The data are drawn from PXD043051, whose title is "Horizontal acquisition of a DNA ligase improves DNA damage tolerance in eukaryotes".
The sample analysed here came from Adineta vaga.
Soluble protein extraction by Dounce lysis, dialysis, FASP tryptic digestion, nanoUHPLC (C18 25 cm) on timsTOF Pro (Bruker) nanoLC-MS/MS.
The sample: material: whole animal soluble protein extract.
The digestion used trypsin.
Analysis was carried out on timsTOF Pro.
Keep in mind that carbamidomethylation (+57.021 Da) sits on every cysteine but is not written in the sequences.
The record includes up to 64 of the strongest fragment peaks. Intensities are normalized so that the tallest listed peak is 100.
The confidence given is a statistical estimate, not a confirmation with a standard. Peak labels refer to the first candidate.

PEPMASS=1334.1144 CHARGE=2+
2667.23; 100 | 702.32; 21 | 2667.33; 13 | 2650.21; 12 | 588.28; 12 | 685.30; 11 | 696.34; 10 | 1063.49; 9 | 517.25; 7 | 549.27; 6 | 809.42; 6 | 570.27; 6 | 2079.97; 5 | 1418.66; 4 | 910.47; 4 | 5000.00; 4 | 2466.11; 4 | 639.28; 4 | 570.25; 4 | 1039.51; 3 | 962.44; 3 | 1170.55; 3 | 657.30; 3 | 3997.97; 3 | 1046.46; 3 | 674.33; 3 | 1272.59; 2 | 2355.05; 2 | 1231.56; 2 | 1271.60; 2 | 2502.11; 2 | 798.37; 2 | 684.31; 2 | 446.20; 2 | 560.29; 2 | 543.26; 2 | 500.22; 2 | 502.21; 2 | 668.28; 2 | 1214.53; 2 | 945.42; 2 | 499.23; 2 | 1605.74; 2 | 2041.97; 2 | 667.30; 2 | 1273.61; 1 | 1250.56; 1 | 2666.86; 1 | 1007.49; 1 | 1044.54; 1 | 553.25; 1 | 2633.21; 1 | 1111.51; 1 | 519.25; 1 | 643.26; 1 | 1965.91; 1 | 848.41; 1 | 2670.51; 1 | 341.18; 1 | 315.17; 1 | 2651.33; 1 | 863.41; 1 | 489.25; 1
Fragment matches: 315.17 -> b3, 446.20 -> b4, 489.25 -> a5, 499.23 -> b5-H2O, 500.22 -> b5-NH3, 517.25 -> b5, 549.27 -> y4, 560.29 -> a6, 570.27 -> b6-H2O, 588.28 -> b6, 674.33 -> a7, 684.31 -> b7-H2O, 685.30 -> b7-NH3, 696.34 -> y5, 702.32 -> b7, 809.42 -> y6, 910.47 -> y7, 945.42 -> b9-NH3, 962.44 -> b9, 1039.51 -> y8, 1046.46 -> b10-NH3, 1063.49 -> b10, 1111.51 -> y18++, 1170.55 -> y9, 1231.56 -> b11-H2O, 1271.60 -> y10, 1418.66 -> y11, 1965.91 -> y15, 2079.97 -> y16, 2667.23 -> p
Call: SLNMAANPYTWFTMETLFDTWK
Reliability: 0.99
PTMs: none | Mass error: -1.6 ppm | Observed mass: 2666.214 Da | Stretches of unproven order: S1-N3, P8-Y9, D19-K22